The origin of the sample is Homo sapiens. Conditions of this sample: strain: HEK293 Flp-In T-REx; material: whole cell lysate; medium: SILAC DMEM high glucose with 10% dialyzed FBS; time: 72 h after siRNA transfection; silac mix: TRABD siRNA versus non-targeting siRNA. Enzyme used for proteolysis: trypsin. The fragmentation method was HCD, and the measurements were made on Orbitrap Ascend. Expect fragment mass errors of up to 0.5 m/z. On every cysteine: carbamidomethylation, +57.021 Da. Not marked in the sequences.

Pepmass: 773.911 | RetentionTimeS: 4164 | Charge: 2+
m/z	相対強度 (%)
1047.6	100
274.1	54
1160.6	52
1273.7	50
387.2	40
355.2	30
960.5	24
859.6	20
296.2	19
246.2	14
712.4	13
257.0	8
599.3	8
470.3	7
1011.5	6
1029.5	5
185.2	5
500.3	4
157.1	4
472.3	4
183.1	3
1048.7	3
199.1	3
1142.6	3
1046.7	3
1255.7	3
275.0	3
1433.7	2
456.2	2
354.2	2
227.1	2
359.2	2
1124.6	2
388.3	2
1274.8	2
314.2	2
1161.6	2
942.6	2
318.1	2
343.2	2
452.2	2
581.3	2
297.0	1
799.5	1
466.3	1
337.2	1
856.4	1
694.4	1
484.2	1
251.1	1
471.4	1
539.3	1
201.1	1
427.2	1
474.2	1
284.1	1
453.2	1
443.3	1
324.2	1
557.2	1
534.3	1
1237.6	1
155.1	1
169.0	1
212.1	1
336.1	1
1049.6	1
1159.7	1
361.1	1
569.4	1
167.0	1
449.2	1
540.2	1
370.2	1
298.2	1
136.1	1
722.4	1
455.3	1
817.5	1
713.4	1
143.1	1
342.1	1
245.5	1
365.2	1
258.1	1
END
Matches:
#1 LCLISTFLEDGIR[+10.0083]	99%
Explained intensity: 81%
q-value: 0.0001
Protein: Surfeit locus protein 4 (SURF4, O15260)
Precursor neutral mass: 1545.807 Da
Explained peaks: 185.2 y1, 246.2 a2, 257.0 b2-NH3, 274.1 b2, 355.2 y3, 387.2 b3, 388.3 b3 13C, 470.3 y4, 471.4 y4 13C, 472.3 a4, 500.3 b4, 599.3 y5, 712.4 y6, 713.4 y6 13C, 859.6 y7, 960.5 y8, 1029.5 y9-H2O, 1047.6 y9, 1048.7 y9 13C, 1142.6 y10-H2O, 1160.6 y10, 1161.6 y10 13C, 1255.7 y11-H2O, 1273.7 y11, 1274.8 y11 13C, 1433.7 y12